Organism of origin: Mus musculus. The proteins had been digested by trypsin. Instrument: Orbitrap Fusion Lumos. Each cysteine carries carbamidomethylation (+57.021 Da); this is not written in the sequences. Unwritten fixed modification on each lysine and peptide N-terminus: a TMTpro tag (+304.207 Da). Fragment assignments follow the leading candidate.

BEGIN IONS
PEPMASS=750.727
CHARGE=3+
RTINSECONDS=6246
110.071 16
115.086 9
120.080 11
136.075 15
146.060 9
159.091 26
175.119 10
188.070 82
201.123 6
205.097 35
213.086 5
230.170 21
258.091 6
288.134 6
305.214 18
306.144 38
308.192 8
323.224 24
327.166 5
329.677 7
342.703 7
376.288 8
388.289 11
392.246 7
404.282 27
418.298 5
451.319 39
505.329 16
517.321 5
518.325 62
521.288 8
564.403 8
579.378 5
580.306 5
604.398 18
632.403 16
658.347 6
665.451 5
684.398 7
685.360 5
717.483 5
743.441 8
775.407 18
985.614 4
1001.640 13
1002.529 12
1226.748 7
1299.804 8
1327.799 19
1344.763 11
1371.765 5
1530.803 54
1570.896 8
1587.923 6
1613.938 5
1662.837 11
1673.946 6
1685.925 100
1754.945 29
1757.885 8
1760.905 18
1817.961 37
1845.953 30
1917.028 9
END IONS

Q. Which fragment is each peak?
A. 205.097: y1, 306.144: y2, 392.246: b1, 505.329: b2, 604.398: b3, 717.483: b4, 1001.640: b6, 1226.748: b8, 1327.799: b9, 1570.896: b11, 1685.925: b12, 1845.953: b13, 288.134: y2-H2O, 1299.804: a9, 1817.961: a13, 327.166: int. PQT, 159.091: W immonium, 305.214: tag ion

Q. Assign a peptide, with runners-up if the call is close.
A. SLVLQRPQTWGDCVTW 99%

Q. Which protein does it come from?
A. Ubiquitin-like modifier-activating enzyme 1 (Uba1, Q02053), residues 694 to 709.

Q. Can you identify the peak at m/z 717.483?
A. What appears at m/z 717.483 is b4, namely the first 4 residues (SLVL), charge 1+.

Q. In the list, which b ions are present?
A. b1, b2, b3, b4, b6, b8, b9, b11, b12 and b13.